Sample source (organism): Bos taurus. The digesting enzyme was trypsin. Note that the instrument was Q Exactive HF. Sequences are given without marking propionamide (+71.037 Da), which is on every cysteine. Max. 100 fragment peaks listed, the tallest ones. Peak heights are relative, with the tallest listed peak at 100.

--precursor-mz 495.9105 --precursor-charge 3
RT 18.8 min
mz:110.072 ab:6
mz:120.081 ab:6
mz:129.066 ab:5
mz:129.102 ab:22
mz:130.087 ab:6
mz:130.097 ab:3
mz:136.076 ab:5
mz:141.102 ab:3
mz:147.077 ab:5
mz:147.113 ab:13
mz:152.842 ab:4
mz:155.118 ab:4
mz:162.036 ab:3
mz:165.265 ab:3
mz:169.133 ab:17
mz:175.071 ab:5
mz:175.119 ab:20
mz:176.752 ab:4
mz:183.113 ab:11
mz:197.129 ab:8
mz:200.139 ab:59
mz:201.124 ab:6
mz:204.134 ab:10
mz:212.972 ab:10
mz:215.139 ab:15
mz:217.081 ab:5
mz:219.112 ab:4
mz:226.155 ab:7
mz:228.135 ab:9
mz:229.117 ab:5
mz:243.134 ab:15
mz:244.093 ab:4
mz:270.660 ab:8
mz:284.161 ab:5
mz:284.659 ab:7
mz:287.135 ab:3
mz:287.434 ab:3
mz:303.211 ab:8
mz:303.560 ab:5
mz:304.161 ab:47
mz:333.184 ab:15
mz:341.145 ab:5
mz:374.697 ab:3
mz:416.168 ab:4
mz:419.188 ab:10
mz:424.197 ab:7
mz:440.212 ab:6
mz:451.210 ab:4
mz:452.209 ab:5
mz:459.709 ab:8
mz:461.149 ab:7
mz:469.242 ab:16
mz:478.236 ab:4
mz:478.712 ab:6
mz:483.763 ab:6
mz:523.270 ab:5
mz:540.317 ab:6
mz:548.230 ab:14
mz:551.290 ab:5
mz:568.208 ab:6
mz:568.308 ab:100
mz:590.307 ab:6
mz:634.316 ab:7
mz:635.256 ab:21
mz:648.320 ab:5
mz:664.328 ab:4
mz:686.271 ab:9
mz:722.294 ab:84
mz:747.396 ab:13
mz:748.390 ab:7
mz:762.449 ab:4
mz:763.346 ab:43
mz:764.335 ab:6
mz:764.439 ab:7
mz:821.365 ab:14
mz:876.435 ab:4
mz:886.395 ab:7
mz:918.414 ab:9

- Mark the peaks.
  147.077	internal SS-CO
169.133	internal VP-CO
175.071	internal SS
175.119	y1
197.129	internal VP
200.139	internal QV-CO
217.081	internal SE
226.155	b2
228.135	internal QV
244.093	internal DQ
284.161	internal PVS
284.659	b5^2
287.135	y2-NH3
304.161	y2
333.184	b6^2
341.145	internal PDQ
419.188	y3
440.212	internal PDQV
452.209	b4-NH3
459.709	y8^2
461.149	internal SEDE
469.242	b4
540.317	a5
548.230	y4
568.308	b5
635.256	y5
722.294	y6
747.396	b7-NH3
821.365	y7
918.414	y8

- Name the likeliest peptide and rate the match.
  - KPDQVPVSSEDER (99%)

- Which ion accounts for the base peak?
  Assignment for m/z 568.308: b5, i.e. the first 5 residues (KPDQV), charge 1+.

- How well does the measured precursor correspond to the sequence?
  The theoretical m/z is 495.9108, which gives an error of -0.7 ppm.

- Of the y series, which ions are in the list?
  y1, y2, y3, y4, y5, y6, y7 and y8.